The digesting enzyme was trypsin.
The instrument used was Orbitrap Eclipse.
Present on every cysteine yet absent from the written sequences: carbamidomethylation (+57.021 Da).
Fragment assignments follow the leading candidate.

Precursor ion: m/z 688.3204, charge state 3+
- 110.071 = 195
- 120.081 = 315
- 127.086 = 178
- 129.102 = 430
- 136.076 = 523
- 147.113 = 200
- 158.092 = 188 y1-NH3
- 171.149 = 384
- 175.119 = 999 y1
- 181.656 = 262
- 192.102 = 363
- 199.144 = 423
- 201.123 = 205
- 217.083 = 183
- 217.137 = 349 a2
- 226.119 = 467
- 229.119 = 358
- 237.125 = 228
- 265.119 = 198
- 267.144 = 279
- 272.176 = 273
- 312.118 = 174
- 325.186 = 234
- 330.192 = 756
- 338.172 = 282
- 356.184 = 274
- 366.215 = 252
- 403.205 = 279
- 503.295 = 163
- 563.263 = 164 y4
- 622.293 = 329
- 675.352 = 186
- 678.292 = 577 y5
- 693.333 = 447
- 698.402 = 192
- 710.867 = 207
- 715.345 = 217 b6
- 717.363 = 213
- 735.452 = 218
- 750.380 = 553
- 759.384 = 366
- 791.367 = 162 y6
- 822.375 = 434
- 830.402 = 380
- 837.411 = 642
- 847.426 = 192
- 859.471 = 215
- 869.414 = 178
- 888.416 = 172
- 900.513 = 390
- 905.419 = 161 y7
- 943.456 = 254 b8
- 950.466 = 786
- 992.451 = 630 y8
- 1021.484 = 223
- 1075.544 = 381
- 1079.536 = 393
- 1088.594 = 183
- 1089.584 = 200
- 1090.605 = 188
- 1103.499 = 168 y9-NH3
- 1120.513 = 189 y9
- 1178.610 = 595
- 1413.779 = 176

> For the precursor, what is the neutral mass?
Computed: 2061.939 Da. Method: (m/z − 1.00728) × 3.

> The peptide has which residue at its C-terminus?
Arginine (R).

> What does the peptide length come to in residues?
It contains 17 residues.

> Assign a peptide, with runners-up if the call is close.
MLEQVNDIQSNIDQMER
Estimated confidence: 0.99
Competing matches: -

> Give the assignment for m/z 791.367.
The identity of the m/z 791.367 peak is y6: the last 6 residues (IDQMER), charge 1+.